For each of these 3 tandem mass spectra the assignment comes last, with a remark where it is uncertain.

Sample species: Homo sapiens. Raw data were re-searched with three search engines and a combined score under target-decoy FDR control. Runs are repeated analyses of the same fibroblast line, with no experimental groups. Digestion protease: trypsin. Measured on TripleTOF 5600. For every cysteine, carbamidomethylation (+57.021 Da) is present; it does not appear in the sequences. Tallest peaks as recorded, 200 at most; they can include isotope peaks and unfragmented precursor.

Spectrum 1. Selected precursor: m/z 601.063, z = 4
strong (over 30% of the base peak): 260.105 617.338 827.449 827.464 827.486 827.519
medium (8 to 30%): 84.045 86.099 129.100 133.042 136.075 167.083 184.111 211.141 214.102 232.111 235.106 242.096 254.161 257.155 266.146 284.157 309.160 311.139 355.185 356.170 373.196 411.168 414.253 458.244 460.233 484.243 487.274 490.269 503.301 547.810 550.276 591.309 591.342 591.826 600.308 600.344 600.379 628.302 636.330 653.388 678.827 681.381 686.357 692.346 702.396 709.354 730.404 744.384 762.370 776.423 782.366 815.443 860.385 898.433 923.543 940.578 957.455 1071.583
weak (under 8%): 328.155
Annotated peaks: no ion series assigned
Plausible peptides: unassigned

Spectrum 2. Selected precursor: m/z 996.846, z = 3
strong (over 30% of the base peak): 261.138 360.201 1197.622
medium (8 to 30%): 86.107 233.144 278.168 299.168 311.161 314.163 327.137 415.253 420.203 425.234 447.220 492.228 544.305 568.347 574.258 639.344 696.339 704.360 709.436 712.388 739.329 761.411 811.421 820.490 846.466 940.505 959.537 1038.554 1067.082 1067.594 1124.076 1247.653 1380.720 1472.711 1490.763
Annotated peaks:
1247.65  y10
811.42  y13(2+) +VFQ
299.17  b3 +NLA
846.47  b8
Plausible peptides: {"NLAALYSIGDTFTVFQTLDKCNDIIR": "tentative"}

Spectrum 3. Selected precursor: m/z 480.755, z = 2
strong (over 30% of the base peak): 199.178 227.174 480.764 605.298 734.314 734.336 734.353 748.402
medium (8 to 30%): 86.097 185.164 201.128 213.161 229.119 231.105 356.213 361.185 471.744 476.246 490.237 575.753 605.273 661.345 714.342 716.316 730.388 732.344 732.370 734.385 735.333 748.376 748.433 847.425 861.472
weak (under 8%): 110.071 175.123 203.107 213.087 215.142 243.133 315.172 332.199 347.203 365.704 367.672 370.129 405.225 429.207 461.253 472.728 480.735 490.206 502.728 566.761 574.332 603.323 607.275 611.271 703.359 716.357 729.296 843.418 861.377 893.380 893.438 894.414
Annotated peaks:
175.12  y1 +R
347.20  y3 +TA
476.25  y4 +E
605.30  y5 +E
734.34  y6 +E
367.67  y6(2+)
847.43  y7 +I
227.17  b2 +LI
356.21  b3 +E
716.32  y6-H2O
199.18  a2
471.74  precursor-H2O(2+)
86.10  imm(L/I)
735.33  y6 M+1
Plausible peptides: {"LIEEETAR": "leaning"}